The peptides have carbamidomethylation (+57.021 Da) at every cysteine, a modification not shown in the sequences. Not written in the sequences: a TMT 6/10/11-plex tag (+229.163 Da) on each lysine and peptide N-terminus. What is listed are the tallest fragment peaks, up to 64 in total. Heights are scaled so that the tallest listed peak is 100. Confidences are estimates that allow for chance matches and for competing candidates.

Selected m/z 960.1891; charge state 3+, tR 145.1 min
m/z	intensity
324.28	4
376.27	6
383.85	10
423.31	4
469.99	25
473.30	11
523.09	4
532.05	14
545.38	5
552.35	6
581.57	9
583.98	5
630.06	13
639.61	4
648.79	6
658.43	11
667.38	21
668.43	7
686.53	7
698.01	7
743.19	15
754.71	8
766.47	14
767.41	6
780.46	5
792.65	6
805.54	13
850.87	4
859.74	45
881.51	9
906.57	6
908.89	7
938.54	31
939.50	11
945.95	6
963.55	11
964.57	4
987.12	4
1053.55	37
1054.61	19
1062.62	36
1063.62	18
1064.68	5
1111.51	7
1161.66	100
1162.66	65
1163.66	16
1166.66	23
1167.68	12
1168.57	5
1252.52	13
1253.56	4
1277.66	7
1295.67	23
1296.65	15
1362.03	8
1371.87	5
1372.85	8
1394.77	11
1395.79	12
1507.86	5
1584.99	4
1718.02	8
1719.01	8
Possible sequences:
- GEELFTGVVPILVELDGDVN[Ammonia-loss]GHK [medium, 70%]
Marked peaks:
324.28	4	?
376.27	6	y1
383.85	10	y5++
423.31	4	?
469.99	25	y7++
473.30	11	?
523.09	4	?
532.05	14	b8++
545.38	5	b3
552.35	6	y3-H2O
581.57	9	b9++
583.98	5	y9++
630.06	13	b10++
639.61	4	?
648.79	6	?
658.43	11	b4
667.38	21	y4
668.43	7	y4 iso1
686.53	7	?
698.01	7	y11++
743.19	15	b12++
754.71	8	y12++
766.47	14	y5
767.41	6	y5 iso1
780.46	5	?
792.65	6	b13++
805.54	13	b5
850.87	4	?
859.74	45	y14++
881.51	9	y6
906.57	6	b6
908.89	7	?
938.54	31	y7
939.50	11	y7 iso1
945.95	6	?
963.55	11	b7
964.57	4	b7 iso1
987.12	4	y17++
1053.55	37	y8
1054.61	19	y8 iso1
1062.62	36	b8
1063.62	18	b8 iso1
1064.68	5	?
1111.51	7	?
1161.66	100	b9
1162.66	65	b9 iso1
1163.66	16	?
1166.66	23	y9
1167.68	12	?
1168.57	5	?
1252.52	13	b22++
1253.56	4	?
1277.66	7	y10-H2O
1295.67	23	y10
1296.65	15	?
1362.03	8	?
1371.87	5	b11
1372.85	8	?
1394.77	11	y11
1395.79	12	?
1507.86	5	y12
1584.99	4	?
1718.02	8	y14
1719.01	8	y14 iso1

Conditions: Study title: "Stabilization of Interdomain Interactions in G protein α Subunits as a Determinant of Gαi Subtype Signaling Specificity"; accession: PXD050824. Organism of origin: Homo sapiens. The protein sample was treated with trypsin for digestion. Mass spectrometer Orbitrap Fusion, fragmentation CID. Expect fragment mass errors of up to 0.5 m/z.